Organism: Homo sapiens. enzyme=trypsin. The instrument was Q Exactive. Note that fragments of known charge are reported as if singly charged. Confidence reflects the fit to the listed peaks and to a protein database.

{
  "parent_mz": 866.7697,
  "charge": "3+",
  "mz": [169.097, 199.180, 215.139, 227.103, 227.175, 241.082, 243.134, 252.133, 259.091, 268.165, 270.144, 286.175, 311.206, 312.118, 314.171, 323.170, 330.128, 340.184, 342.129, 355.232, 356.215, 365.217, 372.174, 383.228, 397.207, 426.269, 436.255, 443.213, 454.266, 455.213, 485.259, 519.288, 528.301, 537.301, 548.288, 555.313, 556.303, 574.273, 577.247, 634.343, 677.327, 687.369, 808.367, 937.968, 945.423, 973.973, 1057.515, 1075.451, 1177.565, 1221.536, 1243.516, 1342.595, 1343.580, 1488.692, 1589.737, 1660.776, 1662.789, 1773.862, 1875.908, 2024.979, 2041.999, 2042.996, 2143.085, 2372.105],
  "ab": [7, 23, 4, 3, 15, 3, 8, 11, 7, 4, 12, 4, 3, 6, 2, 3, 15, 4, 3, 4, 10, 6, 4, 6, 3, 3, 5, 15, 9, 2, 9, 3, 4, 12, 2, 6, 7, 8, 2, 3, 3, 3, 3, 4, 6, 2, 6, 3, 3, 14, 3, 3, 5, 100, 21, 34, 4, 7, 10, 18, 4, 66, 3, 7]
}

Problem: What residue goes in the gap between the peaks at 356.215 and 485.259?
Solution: The difference is 129.044, which corresponds to glutamate (E), residue mass 129.043.

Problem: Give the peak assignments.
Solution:
1488.69: y(13)
2043.00: y(19)
1660.78: y(15)
199.18: a(2)
1589.74: y(14)
2024.98: y(19)-18
227.18: b(2)
443.21: IEEA internal
330.13: EEA internal
1221.54: y(10)
270.14: PAT internal
252.13: PAT-18 internal
356.22: b(3)
454.27: PATIA internal
485.26: b(4)
243.13: IE internal
1773.86: y(16)
169.10: AP internal
2372.11: y(22)
259.09: EE internal
945.42: y(8)
383.23: PATI internal
555.31: PATIAT internal
312.12: EEA-18 internal
1057.52: y(20)^2
372.17: IEE internal
268.17: PAV internal
286.18: ATI internal
215.14: TI internal
241.08: EE-18 internal
1177.57: y(22)-18^2
808.37: y(7)
677.33: y(6)
548.29: y(5)

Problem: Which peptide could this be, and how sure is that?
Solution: IIEEAPATIATPAVFEHMEQCAVK
Conf.: 99%

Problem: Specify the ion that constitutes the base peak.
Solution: Peak at m/z 1488.692, assigned y(13): the last 13 residues (PAVFEHMEQCAVK), charge 1+.

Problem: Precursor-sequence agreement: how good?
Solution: From the calculated m/z, 866.7696, an error of +0.1 ppm follows.

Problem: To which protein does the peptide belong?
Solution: Acetyl-CoA carboxylase 1 (ACACA, Q13085), residues 387 to 410.

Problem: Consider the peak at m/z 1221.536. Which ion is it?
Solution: The ion observed at m/z 1221.536 is y(10). It represents the last 10 residues (FEHMEQCAVK), charge 1+.